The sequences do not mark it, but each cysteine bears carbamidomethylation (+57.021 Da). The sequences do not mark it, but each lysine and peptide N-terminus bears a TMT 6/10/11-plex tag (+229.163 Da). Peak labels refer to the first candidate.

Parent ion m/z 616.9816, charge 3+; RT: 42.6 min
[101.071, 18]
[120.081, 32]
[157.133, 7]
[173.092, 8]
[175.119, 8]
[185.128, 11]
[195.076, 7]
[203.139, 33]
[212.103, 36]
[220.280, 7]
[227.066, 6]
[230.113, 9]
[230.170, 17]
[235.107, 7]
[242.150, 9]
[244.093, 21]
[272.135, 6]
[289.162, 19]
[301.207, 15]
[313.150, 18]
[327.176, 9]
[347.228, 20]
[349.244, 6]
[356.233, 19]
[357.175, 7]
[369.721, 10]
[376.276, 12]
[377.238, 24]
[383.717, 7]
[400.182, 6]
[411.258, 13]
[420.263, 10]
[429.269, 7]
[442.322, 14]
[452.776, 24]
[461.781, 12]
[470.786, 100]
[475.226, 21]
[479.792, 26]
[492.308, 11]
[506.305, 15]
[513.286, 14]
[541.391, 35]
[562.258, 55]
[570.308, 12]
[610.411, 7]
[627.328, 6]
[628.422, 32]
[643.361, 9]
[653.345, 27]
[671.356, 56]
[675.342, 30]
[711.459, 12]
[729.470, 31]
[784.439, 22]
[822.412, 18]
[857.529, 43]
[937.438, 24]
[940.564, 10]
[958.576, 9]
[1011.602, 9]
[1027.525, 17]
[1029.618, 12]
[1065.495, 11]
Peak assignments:
175.119	y1 +R
289.162	y2 +N
475.226	y4 +GE
562.258	y5 +S
675.342	y6 +L
822.412	y7 +F
937.438	y8 +D
1065.495	y9 +Q
301.207	b1 +A
513.286	b3 +PD
570.308	b4 +G
671.356	b5 +T
784.439	b6 +L
1027.525	b8 +QD
272.135	y2-NH3
653.345	b5-H2O
643.361	a5
357.175	internal-LQD
101.071	immonium Q
120.081	immonium F
230.170	tag ion
Sequence: APDGTLQDFLSGENR
Probability: 99%
Mass error: +0.7 ppm | Backbone bonds with an ion: 12 of 14 | Source protein: Pyruvate:ferredoxin oxidoreductase (nifJ, A0ABX6NC80) | Order taken from the database: P2-D3, G12-E13

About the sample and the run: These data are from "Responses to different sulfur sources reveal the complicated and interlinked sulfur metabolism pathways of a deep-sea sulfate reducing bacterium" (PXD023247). Organism(s): Oceanidesulfovibrio marinus. A sulfate-reducing bacterium isolated from deep-sea cold seep sediment was grown in sulfate-reducing medium with different added sulfur sources (sulfate, thiosulfate, sulfite, sulfide) or incubated in situ at a cold seep versus the laboratory, and its proteome was compared by TMT-labelled quantitative proteomics. The runs are high-pH reverse-phase fractions of a pooled TMT-labelled peptide mixture. Recorded for this sample: run type: fraction series; strain: CS1; material: cells. Peptides were produced with trypsin as the protease. How were the spectra acquired? On Q Exactive Plus, using HCD.